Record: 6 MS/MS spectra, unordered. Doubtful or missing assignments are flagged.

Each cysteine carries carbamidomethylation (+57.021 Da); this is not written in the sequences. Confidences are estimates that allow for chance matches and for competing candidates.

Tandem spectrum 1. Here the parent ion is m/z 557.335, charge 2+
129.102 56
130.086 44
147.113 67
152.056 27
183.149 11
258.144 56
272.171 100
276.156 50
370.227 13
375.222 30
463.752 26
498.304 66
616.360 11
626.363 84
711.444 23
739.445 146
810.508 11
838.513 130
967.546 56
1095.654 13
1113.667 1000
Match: RLLDQIVEK (secure, 99%)
Calculated monoisotopic mass: 1112.6554 Da | Backbone bonds with an ion: 5 of 8 | Precursor neutral mass: 1112.655 Da
Peak assignments:
y1+ 147.113
y2+ 276.156
y3+ 375.222
y5+ 616.360
b4+ 498.304
b5+ 626.363
b6+ 739.445
b6++ 370.227
b7+ 838.513
b8+ 967.546
y1-H2O+ 129.102
y1-NH3+ 130.086
y2-H2O+ 258.144
precursor+ 1113.667

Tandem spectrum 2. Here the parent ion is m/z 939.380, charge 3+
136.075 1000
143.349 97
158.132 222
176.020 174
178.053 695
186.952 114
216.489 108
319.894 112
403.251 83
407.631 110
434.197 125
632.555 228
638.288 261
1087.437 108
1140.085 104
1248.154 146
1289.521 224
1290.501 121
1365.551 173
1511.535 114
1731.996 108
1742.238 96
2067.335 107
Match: RGAYGGGYGGYDDYGGYNDGYGFGSDR (uncertain, 60%) / other (uncertain, 40%)
Precursor neutral mass: 2815.118 Da
Peak assignments:
y4+ 434.197
y6+ 638.288
y10+ 1087.437
b13+ 1289.521
y12-NH3+ 1290.501
immonium Y 136.075

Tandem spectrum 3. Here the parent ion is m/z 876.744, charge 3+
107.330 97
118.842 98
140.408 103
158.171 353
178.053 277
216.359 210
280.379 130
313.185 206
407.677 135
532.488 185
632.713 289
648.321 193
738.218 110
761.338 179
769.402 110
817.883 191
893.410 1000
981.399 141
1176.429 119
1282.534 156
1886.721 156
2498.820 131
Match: AAGLLGANSASFSQASGNMGTSPSSMAR (uncertain, 60%) / other (uncertain, 40%)
Precursor neutral mass: 2627.210 Da
Peak assignments:
y6+ 648.321
y9+ 893.410
y13+ 1282.534
b4+ 313.185

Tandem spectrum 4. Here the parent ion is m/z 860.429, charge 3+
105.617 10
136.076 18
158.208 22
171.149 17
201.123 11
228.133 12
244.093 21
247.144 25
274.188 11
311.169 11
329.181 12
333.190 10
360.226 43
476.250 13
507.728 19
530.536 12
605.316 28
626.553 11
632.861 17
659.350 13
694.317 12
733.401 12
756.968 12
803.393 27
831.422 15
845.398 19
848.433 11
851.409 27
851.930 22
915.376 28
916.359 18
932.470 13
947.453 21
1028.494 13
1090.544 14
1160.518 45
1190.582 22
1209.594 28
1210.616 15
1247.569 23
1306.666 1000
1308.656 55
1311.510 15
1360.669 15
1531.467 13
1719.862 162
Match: NENPVDYTVQIPPSTTYAITPMK (uncertain, 60%) / other (uncertain, 40%)
Precursor neutral mass: 2578.265 Da
Peak assignments:
y4+ 476.250
y11+ 1209.594
y11++ 605.316
y12+ 1306.666
b2+ 244.093
b10+ 1160.518
b8-H2O+ 915.376
b8-NH3+ 916.359
int. TV 201.123
int. VQ 228.133
int. NPV 311.169
int. TVQ 329.181
immonium Y 136.076

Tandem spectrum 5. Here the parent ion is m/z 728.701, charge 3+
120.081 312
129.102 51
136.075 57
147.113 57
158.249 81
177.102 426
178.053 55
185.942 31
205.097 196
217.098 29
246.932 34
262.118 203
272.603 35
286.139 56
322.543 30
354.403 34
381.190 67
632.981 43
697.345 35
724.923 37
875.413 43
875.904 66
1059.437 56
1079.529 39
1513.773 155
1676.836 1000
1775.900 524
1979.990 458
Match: GFGFVYFQNHDAADKAAVVK (probable, 90%)
Calculated monoisotopic mass: 2183.0800 Da | Backbone bonds with an ion: 6 of 19 | Precursor neutral mass: 2183.081 Da
Peak assignments:
y1+ 147.113
y14+ 1513.773
y15+ 1676.836
y16+ 1775.900
y18+ 1979.990
b2+ 205.097
b3+ 262.118
y1-H2O+ 129.102
b16-H2O++ 875.904
a2+ 177.102
immonium F 120.081
immonium Y 136.075

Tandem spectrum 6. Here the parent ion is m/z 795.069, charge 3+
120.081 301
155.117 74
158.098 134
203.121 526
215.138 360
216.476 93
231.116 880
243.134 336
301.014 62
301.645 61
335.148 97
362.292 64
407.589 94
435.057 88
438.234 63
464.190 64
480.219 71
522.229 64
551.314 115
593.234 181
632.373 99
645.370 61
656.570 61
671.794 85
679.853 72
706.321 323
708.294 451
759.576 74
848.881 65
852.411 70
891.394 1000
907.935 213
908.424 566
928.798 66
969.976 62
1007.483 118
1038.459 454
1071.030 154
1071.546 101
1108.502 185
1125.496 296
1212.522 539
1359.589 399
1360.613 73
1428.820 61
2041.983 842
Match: ELVNLIDNHQVTVISGETGCGK (probable, 90%)
Calculated monoisotopic mass: 2382.1849 Da | Backbone bonds with an ion: 7 of 21 | Precursor neutral mass: 2382.185 Da
Peak assignments:
y5+ 522.229
y7+ 708.294
y9+ 908.424
y10+ 1007.483
y17++ 907.935
y19+ 2041.983
y20++ 1071.030
b2+ 243.134
y9-NH3+ 891.394
b4-H2O+ 438.234
b5-H2O+ 551.314
b12-H2O++ 679.853
a2+ 215.138
int. IDNH 480.219

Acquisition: The sample under study is from Homo sapiens. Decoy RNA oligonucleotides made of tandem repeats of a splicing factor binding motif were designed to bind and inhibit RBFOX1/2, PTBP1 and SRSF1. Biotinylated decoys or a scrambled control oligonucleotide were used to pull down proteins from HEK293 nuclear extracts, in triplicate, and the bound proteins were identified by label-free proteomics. Proteolysis was carried out with trypsin. Recorded on Q Exactive. Multiply charged fragments may be listed at their singly charged m/z, since the data were charge-deconvoluted.